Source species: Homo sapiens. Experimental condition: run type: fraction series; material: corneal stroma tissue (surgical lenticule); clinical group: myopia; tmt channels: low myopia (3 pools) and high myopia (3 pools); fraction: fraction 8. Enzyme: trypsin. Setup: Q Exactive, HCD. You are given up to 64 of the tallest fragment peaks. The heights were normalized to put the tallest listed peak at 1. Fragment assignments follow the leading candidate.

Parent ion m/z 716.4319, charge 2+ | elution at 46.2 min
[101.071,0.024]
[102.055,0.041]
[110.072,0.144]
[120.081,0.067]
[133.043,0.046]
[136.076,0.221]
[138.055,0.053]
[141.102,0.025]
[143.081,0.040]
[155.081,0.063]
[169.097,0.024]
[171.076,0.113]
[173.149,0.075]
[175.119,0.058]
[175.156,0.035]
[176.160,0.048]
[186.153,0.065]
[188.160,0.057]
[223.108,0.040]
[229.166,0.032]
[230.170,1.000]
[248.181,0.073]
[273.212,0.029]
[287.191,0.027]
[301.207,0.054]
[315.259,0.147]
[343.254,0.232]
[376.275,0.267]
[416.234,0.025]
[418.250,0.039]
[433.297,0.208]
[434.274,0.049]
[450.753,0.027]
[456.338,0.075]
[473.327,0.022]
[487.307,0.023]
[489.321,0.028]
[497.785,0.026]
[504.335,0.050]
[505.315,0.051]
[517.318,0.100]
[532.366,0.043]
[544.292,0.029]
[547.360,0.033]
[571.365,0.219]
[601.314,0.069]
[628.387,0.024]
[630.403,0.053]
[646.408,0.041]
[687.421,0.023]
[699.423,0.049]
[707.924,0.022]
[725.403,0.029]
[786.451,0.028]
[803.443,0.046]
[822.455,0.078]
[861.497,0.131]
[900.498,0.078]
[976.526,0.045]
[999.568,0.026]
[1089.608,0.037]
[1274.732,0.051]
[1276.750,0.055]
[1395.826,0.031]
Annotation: intact tag 230.170 | y1 376.275 | b1 343.254 | b3 571.365 | y2 433.297 | a1 315.259 | y7 861.497 | b7 900.498 | b2 456.338 | y8 976.526 | y3 532.366 | y4 646.408 | y9 1089.608 | b6 786.451 | b8 999.568 | b4 628.387 | precursor-NH3^2 707.924
Sequences that fit:
#1 [+229.1629]-LLDGSANVGK[+229.1629] (0.99)
Elemental formula: C57[13C]8H112N14[15N]2O19
Mass error: -0.4 ppm
Intensity explained: 52%
Species: Homo sapiens
Observed mass: 1430.849 Da